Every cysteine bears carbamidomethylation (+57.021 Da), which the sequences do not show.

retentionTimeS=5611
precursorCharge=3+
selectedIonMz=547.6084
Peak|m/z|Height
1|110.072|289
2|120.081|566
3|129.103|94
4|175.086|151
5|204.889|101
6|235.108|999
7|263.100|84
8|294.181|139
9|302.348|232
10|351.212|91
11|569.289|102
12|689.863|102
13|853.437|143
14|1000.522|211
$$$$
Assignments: 294.181 y_2, 853.437 y_8, 1000.522 y_9, 569.289 y_10++, 689.863 y_13++, 263.100 b_2, 129.103 y_1-H2O, 235.108 a_2, 110.072 imm(H), 120.081 imm(F)
Likeliest peptide: DFGALHFTGSTNVFK
Match confidence: 0.90
Calculated mass: 1639.7995 Da
Explained intensity: 83%
Protein: Delta-1-pyrroline-5-carboxylate dehydrogenase, mitochondrial (PUT2, P07275)
Protein's organism: Saccharomyces cerevisiae

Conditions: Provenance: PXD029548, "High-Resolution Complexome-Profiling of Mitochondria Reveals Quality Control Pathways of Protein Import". Material from Saccharomyces cerevisiae was analysed. Complexome profiling of yeast mitochondria: digitonin-solubilised mitochondrial protein assemblies were separated by blue native gel electrophoresis, the gel lane was cryo-sliced into 0.3 mm slices and each slice was analysed by quantitative LC-MS to build abundance-mass profiles for the mitochondrial proteome. The profiles were used to find assemblies and quality-control factors at the protein import gate. Sample conditions: material: isolated mitochondria; extract: digitonin-solubilised protein complexes, blue native gel slice; fraction: gel slice 113. The enzyme used for digestion was trypsin. The spectra were recorded on Orbitrap Exploris 480.